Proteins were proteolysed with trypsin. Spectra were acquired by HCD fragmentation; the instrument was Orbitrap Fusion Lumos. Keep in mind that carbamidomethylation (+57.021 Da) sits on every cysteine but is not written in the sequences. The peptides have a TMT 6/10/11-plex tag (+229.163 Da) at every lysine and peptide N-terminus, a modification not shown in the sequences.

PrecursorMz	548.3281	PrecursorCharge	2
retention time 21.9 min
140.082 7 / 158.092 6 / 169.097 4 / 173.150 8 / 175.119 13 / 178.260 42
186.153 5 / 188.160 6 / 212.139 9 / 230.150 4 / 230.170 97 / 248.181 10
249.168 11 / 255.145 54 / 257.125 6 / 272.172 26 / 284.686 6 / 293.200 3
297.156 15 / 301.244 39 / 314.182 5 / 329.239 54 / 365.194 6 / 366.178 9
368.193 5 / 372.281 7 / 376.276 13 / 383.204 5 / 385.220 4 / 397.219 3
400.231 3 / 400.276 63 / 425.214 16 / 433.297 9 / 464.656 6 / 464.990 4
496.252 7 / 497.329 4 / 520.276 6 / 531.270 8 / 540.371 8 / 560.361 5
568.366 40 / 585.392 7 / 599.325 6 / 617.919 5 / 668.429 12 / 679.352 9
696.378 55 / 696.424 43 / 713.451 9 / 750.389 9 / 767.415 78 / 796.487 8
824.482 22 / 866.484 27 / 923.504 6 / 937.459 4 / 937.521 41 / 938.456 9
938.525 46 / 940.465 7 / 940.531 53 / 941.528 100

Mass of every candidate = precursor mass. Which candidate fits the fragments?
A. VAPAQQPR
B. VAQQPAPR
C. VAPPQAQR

The answer is A.

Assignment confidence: 99%
Peak assignments:
158.092  y1-NH3+
169.097  internal-AP
175.119  y1+
230.170  intact tag
255.145  y2-NH3+
257.125  internal-QQ
272.172  y2+
297.156  internal-PAQ
301.244  a1+
329.239  b1+
368.193  internal-APAQ
372.281  a2+
383.204  y3-NH3+
400.231  y3+
400.276  b2+
425.214  internal-PAQQ
497.329  b3+
540.371  a4+
568.366  b4+
599.325  y5+
668.429  a5+
679.352  y6-NH3+
696.378  y6+
696.424  b5+
750.389  y7-NH3+
767.415  y7+
796.487  a6+
824.482  b6+